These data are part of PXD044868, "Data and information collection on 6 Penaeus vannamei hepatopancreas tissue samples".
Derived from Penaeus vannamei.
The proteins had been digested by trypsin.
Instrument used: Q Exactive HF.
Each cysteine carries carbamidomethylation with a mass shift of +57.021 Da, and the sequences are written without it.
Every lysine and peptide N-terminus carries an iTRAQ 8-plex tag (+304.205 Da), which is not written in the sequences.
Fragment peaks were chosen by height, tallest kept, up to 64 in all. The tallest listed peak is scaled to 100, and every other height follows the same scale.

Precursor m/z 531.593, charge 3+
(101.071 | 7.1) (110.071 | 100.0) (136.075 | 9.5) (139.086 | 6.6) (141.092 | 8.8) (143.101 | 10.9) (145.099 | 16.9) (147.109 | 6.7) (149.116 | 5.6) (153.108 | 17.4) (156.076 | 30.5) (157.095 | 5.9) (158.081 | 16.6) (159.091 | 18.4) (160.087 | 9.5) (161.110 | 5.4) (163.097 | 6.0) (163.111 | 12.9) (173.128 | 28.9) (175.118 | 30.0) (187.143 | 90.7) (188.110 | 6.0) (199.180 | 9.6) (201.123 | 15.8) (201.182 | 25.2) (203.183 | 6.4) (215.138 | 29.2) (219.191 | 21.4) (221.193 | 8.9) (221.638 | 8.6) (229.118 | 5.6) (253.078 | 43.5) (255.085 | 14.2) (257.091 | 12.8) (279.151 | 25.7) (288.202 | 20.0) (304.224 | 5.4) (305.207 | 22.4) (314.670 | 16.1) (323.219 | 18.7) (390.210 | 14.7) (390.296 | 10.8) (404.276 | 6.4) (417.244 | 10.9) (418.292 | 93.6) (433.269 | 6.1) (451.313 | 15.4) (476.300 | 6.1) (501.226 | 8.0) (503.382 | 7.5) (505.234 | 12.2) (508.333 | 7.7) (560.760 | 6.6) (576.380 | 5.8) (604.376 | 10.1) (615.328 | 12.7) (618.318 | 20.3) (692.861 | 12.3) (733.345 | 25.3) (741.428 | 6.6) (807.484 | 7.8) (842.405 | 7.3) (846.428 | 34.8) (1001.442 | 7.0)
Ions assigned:
156.076	y1+
221.638	b1++
279.151	b2++
314.670	b3++
560.760	b7++
110.071	immonium H
Top candidate: HDAFETDFAVH - 0.35
Precursor neutral mass: 1591.757 Da